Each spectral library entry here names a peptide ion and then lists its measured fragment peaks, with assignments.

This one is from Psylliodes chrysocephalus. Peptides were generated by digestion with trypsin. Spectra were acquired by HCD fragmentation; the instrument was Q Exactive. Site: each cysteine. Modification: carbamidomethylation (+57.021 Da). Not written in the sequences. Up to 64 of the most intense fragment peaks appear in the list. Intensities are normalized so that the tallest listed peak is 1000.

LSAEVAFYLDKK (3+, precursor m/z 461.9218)
983.549(90)[y8] 884.485(233)[y7] 824.408(86) 817.439(82) 813.452(166)[y6] 809.429(301) 709.392(92) 708.399(322) 707.400(110) 703.375(80)
692.409(187) 666.381(148)[y5] 662.362(716) 661.335(94) 651.329(493) 635.389(190) 595.313(402) 594.313(232) 574.316(92) 548.322(192)
503.317(137)[y4] 488.319(489) 455.554(86) 455.224(78) 443.285(94) 435.235(162) 430.687(92) 407.155(83) 389.145(135) 375.237(476)
371.136(89) 326.167(250) 298.160(98) 294.181(94) 288.119(220)[internal SAE] 275.207(168)[y2] 272.172(143) 262.150(212) 261.159(203) 235.145(83)
233.165(539) 231.062(81) 214.119(401) 201.123(267)[b2] 201.088(153) 199.181(78) 191.118(127) 186.124(803) 185.056(92) 183.113(94)[b2-H2O]
179.049(93) 175.119(143) 173.129(177)[a2] 173.092(105) 169.097(209) 159.091(99) 159.076(291) 147.113(310)[y1] 141.102(109) 136.076(420)[imm. Y]
131.081(133) 130.086(141)[y1-NH3] 129.102(253)[y1-H2O] 120.081(1000)[imm. F]
Confidence in the match: very high

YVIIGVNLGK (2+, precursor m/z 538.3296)
852.428(30) 824.432(32) 813.519(405)[y8] 760.380(120) 759.377(115) 747.413(37) 721.386(91) 720.382(67) 704.356(31) 700.434(323)[y7]
693.395(39) 692.389(33) 662.321(49) 587.351(440)[y6] 573.315(33) 560.279(32) 530.332(39)[y5] 515.256(60) 497.308(53) 431.261(118)[y4]
414.236(29)[y4-NH3] 384.224(58)[internal IGVN] 380.192(56) 376.223(129)[b3] 356.229(31) 329.193(46) 317.220(78)[y3] 288.203(45) 272.170(43) 271.141(81)[internal GVN]
263.139(671)[b2] 245.129(29)[b2-H2O] 240.133(33) 235.144(1000)[a2] 233.165(29) 229.118(30) 228.134(30)[internal NL] 227.175(63)[internal II] 217.134(95) 215.139(55)
213.159(29)[internal VI] 204.134(76)[y2] 201.123(52) 200.139(33)[internal NL-CO] 199.180(192)[internal II-CO] 187.144(72) 185.165(44)[internal VI-CO] 183.149(34) 175.119(92) 173.128(38)
159.092(43) 147.113(95)[y1] 143.118(38) 136.076(672)[imm. Y] 130.086(45)[y1-NH3] 130.065(32) 129.102(106)[y1-H2O] 120.081(301) 110.072(62) 104.053(174)
101.071(55) 86.097(665)[imm. L/I] 84.081(46)[imm. K-NH3] 84.045(29)
Confidence in the match: very high

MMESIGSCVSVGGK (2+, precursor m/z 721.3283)
1310.588(34)[y13] 1180.587(165) 1179.563(281)[y12] 1162.554(39)[y12-H2O isotope] 1161.556(37)[y12-H2O] 1050.524(361)[y11] 980.490(27) 963.486(178)[y10] 850.407(1000)[y9] 793.391(147)[y8]
706.351(119)[y7] 704.328(35) 697.306(39) 590.267(36) 564.248(32) 551.256(27) 546.323(59)[y6] 546.231(24) 482.244(25)[y10^2+] 481.234(25)
479.161(129)[b4] 473.246(25)[y10-H2O^2+] 461.148(234)[b4-H2O] 460.192(23) 447.254(216)[y5] 443.194(26) 436.229(466) 402.235(165) 392.129(210)[b3] 380.695(38)
360.223(130)[y4] 348.120(80)[internal MES] 330.110(93)[internal MES-H2O] 314.154(62) 312.153(37) 305.110(29) 267.115(39) 265.117(63) 263.088(588)[b2] 261.156(314)[y3]
261.090(173)[internal ME] 244.092(23) 235.093(636)[a2] 233.165(25) 233.094(28)[internal ME-CO] 222.456(30) 217.081(35)[internal ES] 204.133(38)[y2] 201.124(37)[internal SI] 199.071(59)[internal ES-H2O]
190.071(78) 187.090(433) 180.348(26) 180.333(41) 175.118(72) 173.128(80)[internal SI-CO] 147.112(84)[y1] 142.068(24) 136.076(185) 129.102(129)[y1-H2O]
120.081(27) 110.071(35) 104.053(213)[imm. M] 102.055(29)[imm. E]
Confidence in the match: very high

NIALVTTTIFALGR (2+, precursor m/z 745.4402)
1290.698(61) 1274.655(67) 1262.747(500)[y12] 1191.711(366)[y11] 1078.626(621)[y10] 1073.605(64) 1033.601(62) 985.493(93) 979.557(866)[y9] 934.526(115)
882.415(84) 878.511(250)[y8] 784.423(65) 777.463(172)[y7] 685.351(57) 676.428(100) 675.860(56) 672.282(165) 637.826(70) 585.256(72)
563.331(151)[y5] 511.328(74)[b5] 457.216(56) 429.228(72) 416.263(79)[y4] 412.255(378)[b4] 398.242(68) 389.170(112) 383.192(79) 357.249(98)
340.160(70) 303.101(123) 299.171(1000)[b3] 294.182(101) 282.145(57)[b3-NH3] 271.177(76)[a3] 244.165(349) 232.140(99)[y2] 228.134(995)[b2] 215.139(89)[internal TI]
213.160(56)[internal LV] 212.103(127) 211.144(96) 201.123(89)[internal VT] 200.139(943)[a2] 199.144(84) 187.144(251)[internal TI-CO] 185.165(122)[internal LV-CO] 185.128(97)[internal IA] 185.092(69)
183.149(120) 183.113(120)[internal VT-H2O] 175.119(85)[y1] 174.058(85) 171.149(172) 159.091(121) 157.134(60)[internal IA-CO] 157.097(65) 155.118(85) 147.113(206)
136.076(204) 130.086(84) 129.102(161) 120.081(199)[imm. F]
Confidence in the match: very high

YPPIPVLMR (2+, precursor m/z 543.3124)
933.414(30) 907.463(74) 857.554(31) 827.496(29) 825.501(1000)[y7] 744.482(73) 743.476(30) 728.445(38)[y6] 678.396(72) 615.364(372)[y5]
573.311(40) 565.309(477) 508.289(92) 461.780(721)[y8^2+] 460.221(39) 443.264(33) 437.251(111) 413.254(35)[y7^2+] 361.116(38) 358.176(65)[b3]
347.138(69) 341.218(31) 338.182(95) 321.155(38) 314.207(35) 308.191(114) 280.173(58) 279.170(46) 264.143(46) 261.123(249)[b2]
235.144(40) 233.128(541)[a2] 230.077(64) 228.134(85) 227.175(107) 219.079(35) 217.135(30) 211.144(86)[internal PI] 201.122(54) 200.139(117)
199.180(235) 197.128(36)[internal PV] 191.084(32) 183.149(127)[internal PI-CO] 175.119(154)[y1] 171.112(31) 158.092(36)[y1-NH3] 154.049(29) 147.112(37) 143.118(54)
143.082(41) 136.076(471)[imm. Y] 129.102(47) 126.055(44) 120.081(143) 110.071(31) 104.053(152)[imm. M] 102.055(47) 101.071(84) 98.060(30)
91.718(31) 86.097(918)[imm. L/I] 84.081(33) 84.045(57)
Confidence in the match: very high